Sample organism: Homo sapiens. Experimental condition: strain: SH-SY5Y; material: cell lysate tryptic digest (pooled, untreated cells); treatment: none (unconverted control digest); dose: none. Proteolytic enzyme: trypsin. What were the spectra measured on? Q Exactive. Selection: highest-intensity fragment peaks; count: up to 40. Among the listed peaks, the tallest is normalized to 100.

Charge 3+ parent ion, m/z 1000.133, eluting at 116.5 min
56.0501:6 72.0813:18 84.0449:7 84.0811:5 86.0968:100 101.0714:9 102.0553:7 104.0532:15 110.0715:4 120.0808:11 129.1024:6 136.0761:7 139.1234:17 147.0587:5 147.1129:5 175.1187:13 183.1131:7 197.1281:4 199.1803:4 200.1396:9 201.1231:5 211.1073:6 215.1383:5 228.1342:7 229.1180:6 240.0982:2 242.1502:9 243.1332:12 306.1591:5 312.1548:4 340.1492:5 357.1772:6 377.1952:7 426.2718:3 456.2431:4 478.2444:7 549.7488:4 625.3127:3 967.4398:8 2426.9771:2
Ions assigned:
86.0968	immonium L/I
72.0813	immonium V
104.0532	immonium M
175.1187	y1
243.1332	internal-LE
120.0808	immonium F
101.0714	a1
200.1396	a2
102.0553	immonium E
377.1952	y3
84.0449	immonium E-H2O
228.1342	b2
478.2444	y4
357.1772	b3
229.1180	internal-VE
211.1073	b2-NH3
201.1231	internal-VE-CO
306.1591	y2
215.1383	internal-LE-CO
340.1492	b3-NH3
456.2431	b4
625.3127	y5
Likeliest peptide: QVEVDAQQC(pam)MLEILDTAGTEQFTAMR - highly likely, 90%
Mods: propionamide on C9; Monoisotopic mass: 2997.3882 Da; Cleavages seen: 8 of 25; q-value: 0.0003; Neutral mass: 2997.377 Da